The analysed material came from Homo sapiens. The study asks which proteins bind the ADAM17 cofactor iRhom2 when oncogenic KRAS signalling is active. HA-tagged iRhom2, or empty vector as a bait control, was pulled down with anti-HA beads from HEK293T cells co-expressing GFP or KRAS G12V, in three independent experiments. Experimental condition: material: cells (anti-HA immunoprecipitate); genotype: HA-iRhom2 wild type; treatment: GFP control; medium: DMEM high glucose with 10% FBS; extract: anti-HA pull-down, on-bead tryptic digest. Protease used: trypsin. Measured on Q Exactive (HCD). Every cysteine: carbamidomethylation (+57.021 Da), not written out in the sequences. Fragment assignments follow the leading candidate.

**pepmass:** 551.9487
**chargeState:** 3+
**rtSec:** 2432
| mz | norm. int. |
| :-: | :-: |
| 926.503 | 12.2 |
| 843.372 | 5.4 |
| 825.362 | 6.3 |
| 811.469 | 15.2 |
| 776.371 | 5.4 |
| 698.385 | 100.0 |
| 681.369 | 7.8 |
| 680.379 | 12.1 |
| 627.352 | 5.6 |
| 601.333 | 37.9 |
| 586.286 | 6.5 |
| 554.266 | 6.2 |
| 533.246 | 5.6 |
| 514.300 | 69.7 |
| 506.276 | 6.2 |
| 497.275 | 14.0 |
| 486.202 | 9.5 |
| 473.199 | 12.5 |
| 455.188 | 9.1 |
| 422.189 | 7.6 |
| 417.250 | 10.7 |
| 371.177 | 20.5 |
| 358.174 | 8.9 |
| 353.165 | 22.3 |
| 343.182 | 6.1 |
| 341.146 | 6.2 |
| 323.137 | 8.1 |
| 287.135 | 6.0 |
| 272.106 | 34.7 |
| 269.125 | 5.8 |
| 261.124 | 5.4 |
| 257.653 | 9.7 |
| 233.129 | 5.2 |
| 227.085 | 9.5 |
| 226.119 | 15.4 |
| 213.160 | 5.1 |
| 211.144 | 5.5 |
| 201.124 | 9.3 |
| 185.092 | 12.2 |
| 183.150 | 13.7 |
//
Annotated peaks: {"698.385": "y5", "811.469": "y6 +L", "926.503": "y7 +D", "554.266": "b4", "843.372": "b7 +SSD", "422.189": "b7++", "680.379": "y5-H2O", "681.369": "y5-NH3", "269.125": "b4-NH3++", "825.362": "b7-H2O"}
Top candidate: SFRYSSDLIRH[+15.9949]EK (35%)